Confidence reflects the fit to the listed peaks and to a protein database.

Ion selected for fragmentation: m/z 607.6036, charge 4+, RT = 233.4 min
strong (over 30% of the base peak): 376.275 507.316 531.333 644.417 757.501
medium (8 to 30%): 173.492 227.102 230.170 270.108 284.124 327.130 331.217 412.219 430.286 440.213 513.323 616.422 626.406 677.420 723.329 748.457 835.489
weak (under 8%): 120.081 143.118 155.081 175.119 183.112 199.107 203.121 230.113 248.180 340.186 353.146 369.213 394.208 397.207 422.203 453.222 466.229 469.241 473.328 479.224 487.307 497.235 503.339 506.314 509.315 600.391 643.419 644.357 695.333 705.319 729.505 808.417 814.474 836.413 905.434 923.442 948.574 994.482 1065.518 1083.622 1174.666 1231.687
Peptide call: (tmt)-TVTLIPGDGIGPEISAAVMK(tmt)
Certainty: 0.99
Chemical formula: C103[13C]8H189N23[15N]2O32S
Precursor mass error: -0.3 ppm
Share of listed intensity explained: 78%
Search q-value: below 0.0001
Observed mass: 2426.385 Da
Order not fixed by the main ion series: P6-G9, P12-E13, A17-V18
Fragment assignments: 376.275 y1 | 507.316 y2 | 677.420 y4 | 748.457 y5 | 835.489 y6 | 948.574 y7 | 1174.666 y9 | 1231.687 y10 | 331.217 b1 | 430.286 b2 | 531.333 b3 | 644.417 b4 | 757.501 b5 | 1083.622 b9 | 513.323 b3-H2O | 626.406 b4-H2O | 503.339 a3 | 616.422 a4 | 729.505 a5 | 155.081 internal PG | 199.107 internal PE-CO | 227.102 internal PE | 230.113 internal SAA | 270.108 internal PGD | 284.124 internal GPE | 327.130 internal PGDG | 340.186 internal PEI | 397.207 internal IGPE | 440.213 internal PGDGI | 497.235 internal PGDGIG | 230.170 intact tag

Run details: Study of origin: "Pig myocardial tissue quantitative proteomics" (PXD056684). The sample derives from Sus scrofa domesticus. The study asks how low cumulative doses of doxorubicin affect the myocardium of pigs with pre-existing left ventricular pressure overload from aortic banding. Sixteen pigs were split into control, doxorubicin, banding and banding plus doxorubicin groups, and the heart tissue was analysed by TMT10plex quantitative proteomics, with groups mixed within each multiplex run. Experimental condition: strain: Large White; material: myocardial tissue. For digestion, trypsin was used. The mass spectrometer used was Orbitrap Fusion, with HCD as the fragmentation method.